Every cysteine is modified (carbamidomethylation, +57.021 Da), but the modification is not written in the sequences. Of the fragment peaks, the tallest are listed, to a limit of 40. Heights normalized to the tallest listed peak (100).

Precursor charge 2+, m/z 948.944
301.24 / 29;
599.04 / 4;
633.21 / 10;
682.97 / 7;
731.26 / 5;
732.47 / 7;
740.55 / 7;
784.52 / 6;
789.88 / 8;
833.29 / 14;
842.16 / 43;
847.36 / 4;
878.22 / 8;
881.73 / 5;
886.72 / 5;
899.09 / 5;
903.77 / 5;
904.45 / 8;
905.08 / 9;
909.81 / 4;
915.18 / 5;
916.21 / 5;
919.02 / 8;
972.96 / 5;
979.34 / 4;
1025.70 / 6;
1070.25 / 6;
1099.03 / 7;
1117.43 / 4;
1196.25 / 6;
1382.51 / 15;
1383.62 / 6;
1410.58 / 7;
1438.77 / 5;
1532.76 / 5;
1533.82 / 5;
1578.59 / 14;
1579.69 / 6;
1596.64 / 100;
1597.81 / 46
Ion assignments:
mz,ion
301.24,y3
1438.77,y14
842.16,y16 2+
1410.58,b13
1596.64,b15
847.36,b16 2+
904.45,b17 2+
784.52,y15-H2O 2+
1578.59,b15-H2O
915.18,a8
1382.51,a13
833.29,y16-H2O 2+ or y16-NH3 2+
1579.69,b15-H2O isotope
1597.81,b15 isotope
Suggested sequence: DVPM[+15.9949]PYSHPVEAASVPNA (confidence 90%)
Bonds covered: 6 of 17 | Species: Schizosaccharomyces pombe

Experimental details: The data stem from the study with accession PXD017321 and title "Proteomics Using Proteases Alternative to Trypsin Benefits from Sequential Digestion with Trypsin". Organism of origin: Schizosaccharomyces pombe OY26. Instrument: LTQ Orbitrap Elite; fragmentation: CID. Fragment masses are of low resolution, good to about 0.5 m/z.